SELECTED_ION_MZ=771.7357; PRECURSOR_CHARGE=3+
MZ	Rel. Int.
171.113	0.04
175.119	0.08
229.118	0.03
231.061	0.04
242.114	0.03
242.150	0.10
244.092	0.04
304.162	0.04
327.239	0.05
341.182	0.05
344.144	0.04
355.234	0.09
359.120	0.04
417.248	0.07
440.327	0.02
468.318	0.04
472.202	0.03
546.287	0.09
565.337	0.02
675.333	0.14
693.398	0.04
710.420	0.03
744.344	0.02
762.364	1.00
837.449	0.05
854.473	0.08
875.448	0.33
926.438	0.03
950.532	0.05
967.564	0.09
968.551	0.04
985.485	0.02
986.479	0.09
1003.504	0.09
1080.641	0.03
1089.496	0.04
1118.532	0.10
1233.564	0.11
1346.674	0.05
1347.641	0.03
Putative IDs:
#1 LGALLNQSGILDDQISEELER - 0.99
Mass error: -0.3 ppm | Bonds covered: 17 of 20 | Protein's organism: Trichoplusia ni | Neutral mass: 2312.185 Da | Residues the ladder does not order: L1-G2, N6-Q7, S8-G9
Matched peaks:
ion	m/z
y_6	762.364
y_7	875.448
y_5	675.333
y_10	1233.564
y_9	1118.532
b_3	242.150
y_4	546.287
y_8	1003.504
b_10	967.564
y_8-NH3	986.479
b_4	355.234
y_1	175.119
b_9	854.473
y_3	417.248
b_9-NH3	837.449
b_10-NH3	950.532
a_4	327.239
DD internal	231.061
DDQ internal	359.120
LDD internal	344.144
y_2	304.162
DQ internal	244.092
b_5	468.318
b_2	171.113
b_7-NH3	693.398
LD internal	229.118
LDDQ internal	472.202
b_7	710.420
b_11	1080.641
b_6-NH3	565.337
a_5	440.327

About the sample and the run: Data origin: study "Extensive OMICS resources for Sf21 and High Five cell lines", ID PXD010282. The study's record names Spodoptera frugiperda and Trichoplusia ni. Recorded for this sample: strain: High Five; material: cells; extract: tryptic peptides, high pH reversed-phase prefractionated; method: MaxQuant Andromeda peak list, HCD FTMS. Enzymatic digestion was performed using trypsin. Note that fragments of known charge are reported as if singly charged.